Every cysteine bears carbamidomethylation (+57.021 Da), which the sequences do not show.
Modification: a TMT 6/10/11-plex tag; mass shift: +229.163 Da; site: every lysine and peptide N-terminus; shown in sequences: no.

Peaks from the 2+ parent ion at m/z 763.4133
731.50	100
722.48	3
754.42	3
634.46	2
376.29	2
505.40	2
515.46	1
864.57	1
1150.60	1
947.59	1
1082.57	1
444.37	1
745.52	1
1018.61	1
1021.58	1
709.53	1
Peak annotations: 376.29 is y1, 505.40 is y2, 444.37 is b2, 515.46 is b3, 1021.58 is b7, 1150.60 is b8, 754.42 is precursor-H2O(2+)
ID: TLAM[Oxidation]TEEEK
Confidence in the match: 0.90
Elemental formula: C59[13C]8H114N12[15N]2O23S; Calculated monoisotopic mass: 1524.8111 Da; Precursor error: +0.6 ppm; Explained intensity: 9%; Bond coverage: 4 of 8; Protein match: Elongation factor Tu, mitochondrial (TUFM, P49411); Residues: 442-450; Protein's organism: Homo sapiens; Peptide ends: one end was not made by the enzyme; Order taken from the database: T1-L2, M4-E7

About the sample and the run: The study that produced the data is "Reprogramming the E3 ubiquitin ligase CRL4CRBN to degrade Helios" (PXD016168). Organism: Homo sapiens. The sample: run type: fraction series; strain: Jurkat; material: cells; health: T-cell acute lymphoblastic leukemia cell line; time: 4 hours; tmt channels: vehicle (DMSO) x3, ALV1 1 µM, ALV2 1 µM; fraction: 15. Proteolysis was carried out with trypsin. Fragmentation by CID; spectra measured on Orbitrap Fusion Lumos. Expect fragment mass errors of up to 0.5 m/z.